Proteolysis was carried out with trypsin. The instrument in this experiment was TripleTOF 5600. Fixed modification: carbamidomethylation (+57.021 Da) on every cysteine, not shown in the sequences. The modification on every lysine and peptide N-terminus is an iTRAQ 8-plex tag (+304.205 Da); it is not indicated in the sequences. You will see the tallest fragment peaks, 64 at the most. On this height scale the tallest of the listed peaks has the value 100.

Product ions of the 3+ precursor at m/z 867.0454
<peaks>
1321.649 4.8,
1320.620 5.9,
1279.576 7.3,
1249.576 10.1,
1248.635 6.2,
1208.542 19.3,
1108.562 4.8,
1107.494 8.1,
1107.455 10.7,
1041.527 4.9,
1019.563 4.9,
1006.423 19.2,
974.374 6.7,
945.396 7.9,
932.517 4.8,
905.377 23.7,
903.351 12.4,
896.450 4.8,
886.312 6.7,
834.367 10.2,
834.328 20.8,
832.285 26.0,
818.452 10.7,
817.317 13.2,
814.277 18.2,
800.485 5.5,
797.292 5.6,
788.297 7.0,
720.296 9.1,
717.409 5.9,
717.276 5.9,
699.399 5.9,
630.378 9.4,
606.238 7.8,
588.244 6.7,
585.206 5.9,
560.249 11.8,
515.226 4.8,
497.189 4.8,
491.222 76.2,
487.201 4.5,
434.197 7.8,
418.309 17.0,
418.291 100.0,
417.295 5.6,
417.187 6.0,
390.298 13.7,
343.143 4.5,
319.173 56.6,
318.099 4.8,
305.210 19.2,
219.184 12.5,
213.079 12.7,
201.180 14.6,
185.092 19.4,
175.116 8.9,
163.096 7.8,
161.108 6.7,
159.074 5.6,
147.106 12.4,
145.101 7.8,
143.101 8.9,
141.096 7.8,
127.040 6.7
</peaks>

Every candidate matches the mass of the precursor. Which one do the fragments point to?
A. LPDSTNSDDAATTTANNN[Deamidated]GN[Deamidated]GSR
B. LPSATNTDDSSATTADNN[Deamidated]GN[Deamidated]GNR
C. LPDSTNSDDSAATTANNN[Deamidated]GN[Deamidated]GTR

A, sequence LPDSTNSDDAATTTANNN[Deamidated]GN[Deamidated]GSR. For the b and y ions, the match counts are 18 for A, 2 for B and 8 for C.

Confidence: 98%
Peak annotations: {"b1": 418.291, "y5": 491.222, "y3": 319.173, "y9": 905.377, "y8": 834.328, "y10": 1006.423, "tag ion": 305.210, "a1": 390.298, "y8-NH3": 817.317, "b5": 818.452, "y11": 1107.455, "b9": 1249.576, "b3": 630.378, "y7": 720.296, "y1": 175.116, "y6": 606.238, "y4": 434.197, "y13": 1279.576, "y6-H2O": 588.244, "b4": 717.409, "b4-H2O": 699.399, "b10": 1320.620, "b6": 932.517}